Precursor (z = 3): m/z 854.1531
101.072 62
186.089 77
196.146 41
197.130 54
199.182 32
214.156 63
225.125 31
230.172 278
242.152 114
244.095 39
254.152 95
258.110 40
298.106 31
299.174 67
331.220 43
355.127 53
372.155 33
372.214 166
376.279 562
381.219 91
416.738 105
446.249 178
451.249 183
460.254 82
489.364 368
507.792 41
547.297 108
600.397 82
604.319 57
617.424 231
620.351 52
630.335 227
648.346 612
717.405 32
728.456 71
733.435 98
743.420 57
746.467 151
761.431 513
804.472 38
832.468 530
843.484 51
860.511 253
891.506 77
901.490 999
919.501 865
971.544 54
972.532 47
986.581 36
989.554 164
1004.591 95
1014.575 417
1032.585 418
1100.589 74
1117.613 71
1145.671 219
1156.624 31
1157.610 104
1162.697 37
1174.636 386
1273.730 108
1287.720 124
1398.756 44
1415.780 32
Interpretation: (tmt)-TDTTLASLIQIGQENEQLK(tmt)
Confidence: almost certain
Theoretical neutral mass: 2559.4161 Da | Mass error: +8.3 ppm | Bond coverage: 18 of 18 | Neutral mass: 2559.437 Da | Residues the ladder does not order: none
Peak assignments:
  901.490 b_7-H2O
  919.501 b_7
  648.346 b_4
  376.279 y_1
  832.468 b_6
  761.431 b_5
  1032.585 b_8
  1014.575 b_8-H2O
  1174.636 y_8
  489.364 y_2
  230.172 whole tag
  860.511 y_5
  617.424 y_3
  630.335 b_4-H2O
  1145.671 b_9
  446.249 b_2
  989.554 y_6
  746.467 y_4
  1287.720 y_9
  242.152 internal IQ
  547.297 b_3
  1273.730 b_10
  1157.610 y_8-NH3
  733.435 a_5
  1004.591 a_8
  600.397 y_3-NH3
  891.506 y_14-H2O++
  186.089 internal GQ
  1100.589 y_7-NH3
  728.456 y_4-H2O
  1117.613 y_7
  299.174 internal QIG
  214.156 internal IQ-CO
  101.072 immonium Q
  743.420 b_5-H2O
  971.544 y_6-H2O
  620.351 a_4
  843.484 y_5-NH3
  972.532 y_6-NH3
  1398.756 y_10-NH3
  331.220 b_1
  258.110 internal QE
  244.095 internal EN
  804.472 a_6
  372.155 internal QEN
  1415.780 y_10
  1156.624 y_8-H2O

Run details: The sample was sourced from Desulfitobacterium hafniense DCB-2. The sample: strain: DCB-2; material: cells; extract: OFF-Gel peptide fraction; fraction: 01. The proteins underwent trypsin digestion. MS2 spectra: HCD, acquired on Orbitrap Fusion Lumos.